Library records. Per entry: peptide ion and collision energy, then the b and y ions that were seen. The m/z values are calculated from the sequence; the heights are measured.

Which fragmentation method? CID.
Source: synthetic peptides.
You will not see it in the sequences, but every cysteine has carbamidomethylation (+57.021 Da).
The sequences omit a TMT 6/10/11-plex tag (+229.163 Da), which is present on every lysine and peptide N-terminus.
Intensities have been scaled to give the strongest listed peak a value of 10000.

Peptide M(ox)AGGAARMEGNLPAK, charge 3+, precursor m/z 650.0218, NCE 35
544.366: 10000 (y3)
560.776: 3333 (b9^2+)
622.853: 3333 (y9^2+)
702.850: 3333 (b12^2+)
750.911: 3333 (y13^2+)
786.430: 10000 (y14^2+)
828.514: 10000 (y6)

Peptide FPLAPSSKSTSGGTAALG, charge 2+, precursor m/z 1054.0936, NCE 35
377.239: 2100 (b1)
474.291: 400 (b2)
587.375: 1801 (b3)
658.413: 2900 (b4)
687.413: 400 (b9^2+)
725.391: 400 (y14^2+)
737.937: 400 (b10^2+)
760.910: 200 (y15^2+)
781.453: 600 (b11^2+)
809.964: 300 (b12^2+)
817.452: 200 (y16^2+)
838.475: 400 (b13^2+)
842.497: 200 (b6)
865.978: 1600 (y17^2+)
888.998: 2800 (b14^2+)
924.517: 5400 (b15^2+)
929.529: 200 (b7)
960.036: 10000 (b16^2+)
1016.578: 7300 (b17^2+)
1178.658: 300 (y11)
1265.690: 300 (y12)
1286.787: 300 (b8)
1352.722: 200 (y13)
1373.819: 200 (b9)
1449.775: 4099 (y14)
1474.867: 100 (b10)
1520.812: 1000 (y15)
1633.896: 100 (y16)
1730.949: 2900 (y17)

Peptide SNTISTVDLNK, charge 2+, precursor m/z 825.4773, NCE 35
317.202: 600 (b1)
376.276: 2500 (y1)
431.245: 700 (b2)
459.777: 100 (y6^2+)
490.319: 1500 (y2)
532.293: 2200 (b3)
603.403: 10000 (y3)
610.358: 300 (y9^2+)
645.377: 2600 (b4)
667.380: 200 (y10^2+)
718.430: 3000 (y4)
732.409: 2000 (b5)
817.498: 2200 (y5)
833.457: 700 (b6)
918.546: 1500 (y6)
932.525: 1600 (b7)
1005.578: 5498 (y7)
1047.552: 9600 (b8)
1118.662: 1500 (y8)
1160.636: 1100 (b9)
1219.710: 1100 (y9)
1274.679: 700 (b10)
1333.752: 600 (y10)

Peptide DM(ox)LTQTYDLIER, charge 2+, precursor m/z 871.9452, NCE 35
304.162: 200 (y2)
345.197: 1899 (b1)
417.246: 300 (y3)
492.233: 500 (b2)
530.330: 10000 (y4)
605.317: 700 (b3)
645.357: 600 (y5)
706.364: 700 (b4)
808.420: 900 (y6)
834.423: 700 (b5)
909.468: 900 (y7)
935.471: 600 (b6)
1037.526: 1000 (y8)
1098.534: 400 (b7)
1138.574: 1600 (y9)
1213.561: 5801 (b8)
1251.658: 1000 (y10)
1326.645: 800 (b9)
1398.693: 1200 (y11)
1439.729: 600 (b10)
1568.771: 1600 (b11)

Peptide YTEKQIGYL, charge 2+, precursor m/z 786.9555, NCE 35
393.234: 1100 (b1)
490.794: 1600 (b4^2+)
494.281: 400 (b2)
540.319: 2000 (y7^2+)
554.824: 10000 (b5^2+)
611.366: 8999 (b6^2+)
623.324: 1801 (b3)
639.877: 7700 (b7^2+)
721.408: 8301 (b8^2+)
950.587: 2000 (y6)
980.582: 700 (b4)
1079.630: 600 (y7)
1108.640: 500 (b5)
1180.677: 2000 (y8)
1221.724: 300 (b6)
1278.746: 100 (b7)

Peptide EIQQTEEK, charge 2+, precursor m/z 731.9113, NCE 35
359.213: 10000 (b1)
376.276: 7354 (y1)
472.297: 9116 (b2)
505.318: 5884 (y2)
600.355: 5586 (b3)
634.361: 5000 (y3)
735.409: 294 (y4)
829.462: 3530 (b5)
863.467: 7939 (y5)
958.504: 6470 (b6)
991.526: 5884 (y6)
1087.547: 6763 (b7)
1104.610: 8530 (y7)